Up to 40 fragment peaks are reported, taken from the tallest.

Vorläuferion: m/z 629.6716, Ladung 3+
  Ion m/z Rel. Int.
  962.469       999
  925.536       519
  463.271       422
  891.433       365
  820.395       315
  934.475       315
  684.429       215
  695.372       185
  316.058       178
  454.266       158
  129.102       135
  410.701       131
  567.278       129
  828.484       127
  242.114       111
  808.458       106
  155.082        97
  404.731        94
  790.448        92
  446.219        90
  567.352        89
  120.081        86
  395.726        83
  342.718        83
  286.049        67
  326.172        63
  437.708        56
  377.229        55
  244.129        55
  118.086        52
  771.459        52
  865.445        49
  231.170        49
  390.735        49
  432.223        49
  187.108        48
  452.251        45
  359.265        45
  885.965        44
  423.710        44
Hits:
1. SFRVSQDAAPGSPLDKLV, confident, 99%
Molecular formula: C83H135N23O27 | Theoretical neutral mass: 1885.9898 Da | Intensity explained: 80% | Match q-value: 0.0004 | Organism: Homo sapiens | Observed mass: 1885.993 Da
Identified fragments: 118.086 [y1], 120.081 [immonium F], 155.082 [int PG], 187.108 [int VS], 231.170 [y2], 242.114 [int PGS], 244.129 [int DK], 326.172 [int PLD], 342.718 [y6^2+], 359.265 [y3], 377.229 [y7-H2O^2+], 410.701 [b7^2+], 437.708 [b8-NH3^2+], 446.219 [b8^2+], 452.251 [int PGSPL], 454.266 [y9-H2O^2+], 463.271 [y9^2+], 567.278 [int PGSPLD], 567.352 [int PLDKL], 684.429 [y6], 771.459 [y7], 820.395 [b7], 828.484 [y8], 891.433 [b8], 925.536 [y9], 934.475 [a9], 962.469 [b9]

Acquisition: Species: Homo sapiens. The sample: extract: HLA-I bound peptides (immunoprecipitation). Measurement was carried out with no protease digestion. Fragmentation by HCD; spectra measured on Orbitrap Fusion Lumos.